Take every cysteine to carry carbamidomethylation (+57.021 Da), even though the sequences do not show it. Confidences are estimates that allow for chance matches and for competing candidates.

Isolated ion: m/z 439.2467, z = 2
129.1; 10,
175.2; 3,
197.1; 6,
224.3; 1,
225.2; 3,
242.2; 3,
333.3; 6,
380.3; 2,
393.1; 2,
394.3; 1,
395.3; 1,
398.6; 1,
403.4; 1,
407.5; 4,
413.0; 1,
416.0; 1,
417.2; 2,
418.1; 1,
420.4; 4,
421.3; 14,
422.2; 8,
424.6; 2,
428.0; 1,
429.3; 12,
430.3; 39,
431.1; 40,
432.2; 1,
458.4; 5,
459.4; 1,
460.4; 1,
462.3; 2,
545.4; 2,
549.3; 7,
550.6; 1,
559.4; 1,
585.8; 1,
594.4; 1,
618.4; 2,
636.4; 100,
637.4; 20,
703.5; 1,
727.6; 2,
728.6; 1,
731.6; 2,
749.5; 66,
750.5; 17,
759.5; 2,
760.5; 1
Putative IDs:
1) KISSESAR	0.99
Modified residues: none | Formula: C35H64N12O14 | Calculated monoisotopic mass: 876.4665 Da | Mass error: +14.1 ppm | Bonds covered: 5 of 7 | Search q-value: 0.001 | Organism: Mus musculus | Precursor neutral mass: 876.479 Da | Residues the ladder does not order: S4-E5, S6-A7
Annotated peaks: 175.2 y1 | 225.2 b2-NH3 | 242.2 b2 | 333.3 y3 | 430.3 precursor-H2O++ | 549.3 y5 | 618.4 y6-H2O | 636.4 y6 | 637.4 y6 isotope | 749.5 y7 | 750.5 y7 isotope

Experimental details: Source species: Mus musculus. Recorded for this sample: run type: fraction series; material: bone marrow-derived macrophage conditioned medium; medium: serum-free medium; time: 24 hours culture; extract: SDS-PAGE gel slices, in-gel trypsin digest. Protease: trypsin. The experiment used LTQ Orbitrap as its mass spectrometer. Expect fragment mass errors of up to 0.5 m/z.